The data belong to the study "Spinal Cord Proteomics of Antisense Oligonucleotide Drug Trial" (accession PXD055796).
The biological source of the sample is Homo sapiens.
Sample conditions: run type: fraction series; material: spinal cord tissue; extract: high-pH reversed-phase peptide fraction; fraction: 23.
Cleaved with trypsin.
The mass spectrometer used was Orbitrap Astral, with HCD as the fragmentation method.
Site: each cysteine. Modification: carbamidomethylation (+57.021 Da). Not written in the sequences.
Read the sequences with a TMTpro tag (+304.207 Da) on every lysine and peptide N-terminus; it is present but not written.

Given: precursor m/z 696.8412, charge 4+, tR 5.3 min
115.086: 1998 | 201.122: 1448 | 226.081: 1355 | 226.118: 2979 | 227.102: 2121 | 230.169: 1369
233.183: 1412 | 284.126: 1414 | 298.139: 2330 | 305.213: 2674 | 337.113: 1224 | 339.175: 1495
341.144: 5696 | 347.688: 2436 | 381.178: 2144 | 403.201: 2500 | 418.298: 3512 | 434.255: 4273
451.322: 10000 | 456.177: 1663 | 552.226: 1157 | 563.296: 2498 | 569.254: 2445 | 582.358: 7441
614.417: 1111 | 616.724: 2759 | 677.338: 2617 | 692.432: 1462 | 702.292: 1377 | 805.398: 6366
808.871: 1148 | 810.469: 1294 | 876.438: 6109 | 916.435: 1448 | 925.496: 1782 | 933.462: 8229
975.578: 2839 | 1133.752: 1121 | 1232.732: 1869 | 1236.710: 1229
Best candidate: EENQAGPEATTSDPQDLDMK [99%]
Molecular formula: C103[13C]14H188N26[15N]4O45S | Calculated mass: 2783.3417 Da | Precursor mass error: -2.1 ppm | Matched intensity: 65% | Cleavages seen: 10 of 19 | Source protein: Paralemmin-1 (PALM, O75781) | Observed mass: 2783.336 Da
Peak assignments: 451.322 (y1 +K) | 582.358 (y2 +M) | 810.469 (y4 +LD) | 925.496 (y5 +D) | 434.255 (b1 +E) | 563.296 (b2 +E) | 677.338 (b3 +N) | 805.398 (b4 +Q) | 876.438 (b5 +A) | 933.462 (b6 +G) | 916.435 (b6-NH3) | 226.118 (int. PQ) | 227.102 (int. PE) | 284.126 (int. GPE) | 298.139 (int. PEA) | 341.144 (int. DPQ) | 569.254 (int. PQDLD) | 305.213 (tag ion)